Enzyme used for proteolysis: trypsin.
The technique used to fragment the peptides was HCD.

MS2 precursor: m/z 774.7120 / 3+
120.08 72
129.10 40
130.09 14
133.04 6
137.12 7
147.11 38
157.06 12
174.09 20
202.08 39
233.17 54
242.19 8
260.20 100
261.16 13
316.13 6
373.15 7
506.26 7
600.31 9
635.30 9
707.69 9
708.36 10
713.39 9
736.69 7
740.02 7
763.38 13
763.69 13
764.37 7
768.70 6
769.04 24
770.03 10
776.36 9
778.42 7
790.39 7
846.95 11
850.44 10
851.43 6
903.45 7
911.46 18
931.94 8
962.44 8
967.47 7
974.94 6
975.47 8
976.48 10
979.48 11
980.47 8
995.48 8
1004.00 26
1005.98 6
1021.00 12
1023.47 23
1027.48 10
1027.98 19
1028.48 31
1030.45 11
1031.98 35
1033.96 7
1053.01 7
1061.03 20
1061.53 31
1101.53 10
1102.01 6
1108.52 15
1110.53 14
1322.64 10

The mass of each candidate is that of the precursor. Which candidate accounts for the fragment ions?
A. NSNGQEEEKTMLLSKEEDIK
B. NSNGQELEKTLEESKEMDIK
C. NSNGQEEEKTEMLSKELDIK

B
Tally of matched b and y ions: 11 for A, 19 for B and 11 for C.

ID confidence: 0.99
Assignments:
ion	m/z
y1-H2O	129.10
y1-NH3	130.09
y1	147.11
a2	174.09
b2	202.08
y2-H2O	242.19
y2	260.20
b3	316.13
b4	373.15
y4	506.26
y5	635.30
y18³⁺	707.69
parent-H2O³⁺	768.70
parent-NH3³⁺	769.04
y13²⁺	790.39
y14²⁺	846.95
y7	850.44
y15²⁺	911.46
y8-NH3	962.44
y16²⁺	975.47
y8	979.48
y17-NH3²⁺	995.48
y17²⁺	1004.00
b18-NH3²⁺	1023.47
b18²⁺	1031.98
y18²⁺	1061.03
y18²⁺ iso1	1061.53
b10	1101.53
y9	1108.52
y11	1322.64